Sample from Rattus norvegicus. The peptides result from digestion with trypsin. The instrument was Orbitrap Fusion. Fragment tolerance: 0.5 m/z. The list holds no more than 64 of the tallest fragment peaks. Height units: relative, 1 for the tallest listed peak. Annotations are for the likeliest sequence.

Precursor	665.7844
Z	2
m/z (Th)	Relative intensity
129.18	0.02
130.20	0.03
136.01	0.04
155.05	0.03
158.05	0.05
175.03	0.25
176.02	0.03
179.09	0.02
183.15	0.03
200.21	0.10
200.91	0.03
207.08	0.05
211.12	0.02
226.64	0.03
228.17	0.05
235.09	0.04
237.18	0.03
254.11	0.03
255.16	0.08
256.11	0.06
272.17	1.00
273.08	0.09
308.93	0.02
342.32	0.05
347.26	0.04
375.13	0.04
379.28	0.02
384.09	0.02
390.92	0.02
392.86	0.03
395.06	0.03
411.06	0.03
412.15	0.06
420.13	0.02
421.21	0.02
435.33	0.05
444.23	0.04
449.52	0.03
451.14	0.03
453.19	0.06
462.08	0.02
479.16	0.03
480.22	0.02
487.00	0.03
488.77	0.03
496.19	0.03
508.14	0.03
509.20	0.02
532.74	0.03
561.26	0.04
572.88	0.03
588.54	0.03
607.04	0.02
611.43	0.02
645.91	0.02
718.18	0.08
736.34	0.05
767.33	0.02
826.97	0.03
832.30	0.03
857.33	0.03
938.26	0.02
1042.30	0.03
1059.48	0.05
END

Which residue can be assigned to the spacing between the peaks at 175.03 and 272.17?
Difference 97.14, in line with proline (P) (residue mass 97.05).

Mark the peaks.
175.03 y1
200.21 a2
211.12 b2-NH3
228.17 b2
255.16 y2-NH3
272.17 y2
342.32 b3
479.16 b4
561.26 y5
857.33 b7
1042.30 b9-NH3
1059.48 b9

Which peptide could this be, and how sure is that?
NLNHC[Carbamidomethyl]MSSDPR
Confidence: 0.99

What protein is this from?
Histone deacetylase 4 (Hdac4, Q99P99), residues 189 to 199.

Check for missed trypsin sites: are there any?
None were missed.